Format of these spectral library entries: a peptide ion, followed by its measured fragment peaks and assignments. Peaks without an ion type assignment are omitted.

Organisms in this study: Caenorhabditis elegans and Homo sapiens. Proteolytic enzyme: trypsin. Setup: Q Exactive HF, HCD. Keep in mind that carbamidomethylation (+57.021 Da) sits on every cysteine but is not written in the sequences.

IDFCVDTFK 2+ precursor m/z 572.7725
<peaks>
> 1031.444 8 y8
> 916.419 8 y7
> 769.357 8 y6
> 609.325 7 y5
> 510.255 5 y4
> 476.185 2 int. CVDT
> 423.134 4 int. DFC
> 395.230 7 y3
> 375.133 3 int. CVD
> 294.181 5 y2
> 229.118 13 b2
> 201.123 18 a2
> 147.113 16 y1
> 133.043 4 imm. C(cam)
> 130.087 9 y1-NH3
> 129.103 15 y1-H2O
> 120.081 57 imm. F
> 88.040 3 imm. D
> 86.097 100 imm. L/I
> 84.081 12 imm. K-NH3
</peaks>
Probability: 99%

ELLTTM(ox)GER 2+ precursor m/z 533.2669
<peaks>
> 823.398 18 y7
> 759.401 29 y7-CH4SO
> 710.314 33 y6
> 693.290 3 y6-NH3
> 692.307 2 y6-H2O
> 646.316 42 y6-CH4SO
> 609.268 23 y5
> 545.270 21 y5-CH4SO
> 508.218 13 y4
> 459.739 2 y8-H2O 2+
> 444.221 10 y4-CH4SO
> 439.256 4 b4-H2O
> 361.183 15 y3
> 356.218 2 b3
> 355.661 3 y6 2+
> 338.207 4 b3-H2O
> 305.137 5 y5 2+
> 304.164 2 y2
> 243.134 36 b2
> 227.175 2 int. LL
> 225.124 12 b2-H2O
> 215.139 96 a2
> 203.103 3 int. TT
> 199.181 4 int. LL-CO
> 185.092 6 int. TT-H2O
> 175.120 14 y1
> 158.093 2 y1-NH3
> 102.056 8 a1
> 86.097 100 imm. L/I
> 84.045 5 imm. E-H2O
> 74.061 3 imm. T
</peaks>
Probability: 99%

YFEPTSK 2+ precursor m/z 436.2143
<peaks>
> 708.355 6 y6
> 561.286 5 y5
> 543.278 13 y5-H2O
> 432.245 23 y4
> 414.235 4 y4-H2O
> 335.191 6 y3
> 317.182 2 y3-H2O
> 311.139 4 b2
> 283.144 28 a2
> 277.118 3 int. FE
> 249.123 2 int. FE-CO
> 234.145 13 y2
> 216.134 4 y2-H2O
> 199.108 6 int. PT
> 181.097 4 int. PT-H2O
> 171.113 4 int. PT-CO
> 147.113 18 y1
> 136.076 100 imm. Y
> 130.086 10 y1-NH3
> 129.102 27 y1-H2O
> 120.081 28 imm. F
> 102.055 5 imm. E
> 101.108 2 imm. K
> 84.081 27 imm. K-NH3
> 84.045 7 imm. E-H2O
> 74.061 9 imm. T
> 70.066 16 imm. P
</peaks>
Probability: 99%

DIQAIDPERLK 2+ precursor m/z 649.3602
<peaks>
> 941.543 26 y8
> 870.509 18 y7
> 757.423 23 y6
> 642.394 100 y5
> 625.373 6 y5-NH3
> 541.298 4 b5
> 535.304 5 y9 2+
> 526.792 10 y9-NH3 2+
> 526.299 9 y9-H2O 2+
> 428.214 27 b4
> 416.298 5 y3
> 411.188 4 b4-NH3
> 410.203 10 b4-H2O
> 357.177 38 b3
> 321.700 9 y5 2+
> 313.187 5 y5-NH3 2+
> 260.197 6 y2
> 242.150 5 int. IQ
> 229.118 28 b2
> 201.124 83 a2
> 200.103 15 int. QA
> 185.129 5 int. AI
> 172.109 6 int. QA-CO
> 157.134 6 int. AI-CO
> 147.113 25 y1
> 130.087 14 y1-NH3
> 129.102 26 y1-H2O
> 112.087 3 imm. R-NH3
> 102.056 9 imm. E
> 101.072 37 imm. Q
</peaks>
Probability: 99%

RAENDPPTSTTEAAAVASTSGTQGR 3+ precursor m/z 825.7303
<peaks>
> 1105.562 19 y12
> 1034.518 42 y11
> 963.483 51 y10
> 927.437 14 b19-NH3 2+
> 881.415 22 b8
> 864.414 100 y9
> 793.381 86 y8
> 789.363 15 y17-NH3 2+
> 756.850 29 b15 2+
> 721.333 50 b14 2+
> 712.328 14 b14-H2O 2+
> 706.351 33 y7
> 685.812 49 b13 2+
> 683.314 20 b6
> 650.294 33 b12 2+
> 641.289 41 b12-H2O 2+
> 605.299 44 y6
> 586.260 95 b5
> 576.770 33 b11-H2O 2+
> 526.241 12 b10-H2O 2+
> 518.267 36 y5
> 302.136 14 int. TEA
> 232.142 10 y2
> 175.119 39 y1
> 171.113 12 int. AV
</peaks>
Probability: 99%

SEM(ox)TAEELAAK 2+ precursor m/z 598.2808
<peaks>
> 979.474 17 y9
> 961.474 6 y9-H2O
> 915.480 18 y9-CH4SO
> 832.442 49 y8
> 814.428 9 y8-H2O
> 731.394 50 y7
> 660.358 38 y6
> 642.340 6 y6-H2O
> 589.271 4 precursor-H2O 2+
> 566.281 5 precursor-CH4SO 2+
> 531.314 21 y5
> 513.304 5 y5-H2O
> 481.733 5 y9-NH3 2+
> 481.238 22 y9-H2O 2+
> 447.153 4 b4-H2O
> 443.212 6 int. AEEL
> 407.719 10 y8-H2O 2+
> 402.270 23 y4
> 372.175 8 int. EEL
> 366.198 3 y7 2+
> 364.118 18 b3
> 346.107 7 b3-H2O
> 330.129 8 int. AEE
> 320.126 4 int. M(ox)TA
> 302.133 3 int. TAE
> 300.119 13 b3-CH4SO
> 289.187 43 y3
> 277.087 6 int. EM(ox)
> 249.092 23 int. M(ox)T
> 231.080 10 int. M(ox)T-H2O
> 221.095 7 int. M(ox)T-CO
> 218.150 41 y2
> 217.082 74 b2
> 201.123 4 y2-NH3
> 201.087 7 int. AE
> 200.140 4 y2-H2O
> 199.071 6 b2-H2O
> 189.087 100 a2
> 183.076 5 int. AE-H2O
> 173.091 9 int. TA
> 155.081 9 int. TA-H2O
> 147.113 37 y1
> 143.081 5 int. AA
> 130.087 17 y1-NH3
> 129.102 27 y1-H2O
> 102.055 11 imm. E
> 101.108 3 imm. K
> 86.097 15 imm. L/I
> 84.081 16 imm. K-NH3
> 84.045 11 imm. E-H2O
</peaks>
Probability: 99%